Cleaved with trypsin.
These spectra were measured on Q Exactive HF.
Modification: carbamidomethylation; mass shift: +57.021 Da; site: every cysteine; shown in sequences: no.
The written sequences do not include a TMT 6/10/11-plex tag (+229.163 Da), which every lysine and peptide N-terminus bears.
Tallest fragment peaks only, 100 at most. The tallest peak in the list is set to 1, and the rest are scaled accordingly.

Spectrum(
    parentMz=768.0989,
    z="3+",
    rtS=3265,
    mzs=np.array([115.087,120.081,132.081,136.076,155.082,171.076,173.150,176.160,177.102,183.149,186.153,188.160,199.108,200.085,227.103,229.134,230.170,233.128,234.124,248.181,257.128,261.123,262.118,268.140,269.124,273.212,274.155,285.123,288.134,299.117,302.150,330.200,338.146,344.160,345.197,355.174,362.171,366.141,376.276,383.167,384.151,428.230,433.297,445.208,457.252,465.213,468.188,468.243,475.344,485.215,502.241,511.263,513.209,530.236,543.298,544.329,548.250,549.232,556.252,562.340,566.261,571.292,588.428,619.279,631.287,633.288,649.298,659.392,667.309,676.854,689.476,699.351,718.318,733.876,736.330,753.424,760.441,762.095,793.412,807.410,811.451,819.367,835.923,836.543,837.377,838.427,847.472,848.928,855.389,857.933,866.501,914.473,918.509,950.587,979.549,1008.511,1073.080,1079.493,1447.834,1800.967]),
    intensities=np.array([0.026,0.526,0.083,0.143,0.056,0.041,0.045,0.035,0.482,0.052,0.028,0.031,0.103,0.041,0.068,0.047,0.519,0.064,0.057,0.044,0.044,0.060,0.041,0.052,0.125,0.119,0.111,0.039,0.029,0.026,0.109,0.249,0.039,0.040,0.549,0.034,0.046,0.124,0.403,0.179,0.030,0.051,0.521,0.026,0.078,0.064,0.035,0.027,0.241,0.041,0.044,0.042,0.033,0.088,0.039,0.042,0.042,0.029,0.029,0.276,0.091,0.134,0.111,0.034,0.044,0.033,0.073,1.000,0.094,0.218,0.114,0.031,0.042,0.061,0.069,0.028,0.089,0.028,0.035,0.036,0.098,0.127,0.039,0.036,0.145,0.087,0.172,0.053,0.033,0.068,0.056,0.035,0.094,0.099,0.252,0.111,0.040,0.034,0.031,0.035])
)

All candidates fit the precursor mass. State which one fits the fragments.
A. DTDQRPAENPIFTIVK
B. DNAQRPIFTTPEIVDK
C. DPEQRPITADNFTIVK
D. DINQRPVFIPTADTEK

C, i.e. DPEQRPITADNFTIVK.

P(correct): 99%
Annotated peaks: 376.276 y1, 475.344 y2, 588.428 y3, 689.476 y4, 836.543 y5, 950.587 y6, 1447.834 y11, 866.501 y13(2+), 979.549 y15(2+), 345.197 b1, 571.292 b3, 699.351 b4, 428.230 b5(2+), 676.854 b10(2+), 733.876 b11(2+), 807.410 b12(2+), 857.933 b13(2+), 914.473 b14(2+), 838.427 b5-NH3, 468.243 b6-NH3(2+), 848.928 b13-H2O(2+), 543.298 a3, 762.095 p-H2O(3+), 511.263 internal PEQR, 120.081 F immonium, 230.170 cleaved tag